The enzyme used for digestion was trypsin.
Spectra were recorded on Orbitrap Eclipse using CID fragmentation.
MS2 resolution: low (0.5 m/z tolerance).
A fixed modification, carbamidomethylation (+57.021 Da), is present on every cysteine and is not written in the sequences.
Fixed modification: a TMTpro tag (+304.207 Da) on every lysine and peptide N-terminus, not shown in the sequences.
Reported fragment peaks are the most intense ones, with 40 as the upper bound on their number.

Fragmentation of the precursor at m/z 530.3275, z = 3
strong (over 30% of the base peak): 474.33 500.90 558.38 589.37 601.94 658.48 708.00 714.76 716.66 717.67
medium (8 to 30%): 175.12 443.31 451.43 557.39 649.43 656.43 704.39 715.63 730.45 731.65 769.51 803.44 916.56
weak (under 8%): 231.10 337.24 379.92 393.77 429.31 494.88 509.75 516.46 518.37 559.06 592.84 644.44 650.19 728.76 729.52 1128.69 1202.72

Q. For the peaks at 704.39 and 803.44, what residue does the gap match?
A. Subtraction gives 99.05, which matches the residue mass of valine (V) (99.07).

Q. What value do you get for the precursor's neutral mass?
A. 1587.961 Da, i.e. (m/z − 1.00728) × 3.

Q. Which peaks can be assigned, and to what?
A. [(175.12, "y1+ +R"), (474.33, "y4+ +SIV"), (589.37, "y5+ +D"), (704.39, "y6+ +D"), (803.44, "y7+ +V"), (916.56, "y8+ +L"), (1128.69, "y10+ +IV"), (231.10, "b1++ +R"), (337.24, "b3++ +IV"), (443.31, "b5++ +LV"), (500.90, "b6++ +D"), (558.38, "b7++ +D"), (1202.72, "b8+ +S"), (601.94, "b8++"), (658.48, "b9++ +I"), (708.00, "b10++ +V"), (557.39, "b2-NH3+"), (656.43, "b3-NH3+"), (769.51, "b4-NH3+"), (592.84, "b8-H2O++"), (649.43, "b9-H2O++")]

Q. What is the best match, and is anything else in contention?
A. RIVLVDDSIVR
Confidence: 0.99

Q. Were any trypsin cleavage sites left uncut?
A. Missed sites: 1, after R1.

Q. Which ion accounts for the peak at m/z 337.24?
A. Assignment for m/z 337.24: b3++, i.e. the first 3 residues (RIV), charge 2+.